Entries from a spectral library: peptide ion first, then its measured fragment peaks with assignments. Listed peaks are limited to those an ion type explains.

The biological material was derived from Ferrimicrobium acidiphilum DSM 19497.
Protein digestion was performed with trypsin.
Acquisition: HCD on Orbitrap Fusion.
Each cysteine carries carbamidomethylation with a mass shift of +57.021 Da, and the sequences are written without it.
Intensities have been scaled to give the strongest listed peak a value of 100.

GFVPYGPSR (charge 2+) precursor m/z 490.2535
- 120.080|7 <imm F>
- 136.075|3 <imm Y>
- 175.119|4 <y1>
- 177.102|20 <a2>
- 205.097|27 <b2>
- 233.128|9 <int(PY-28)>
- 261.123|5 <int(PY)>
- 304.165|2 <b3>
- 338.674|34 <y6^2>
- 416.225|21 <y4>
- 579.289|22 <y5>
- 676.342|100 <y6>
- 775.407|6 <y7>
Match probability: 99%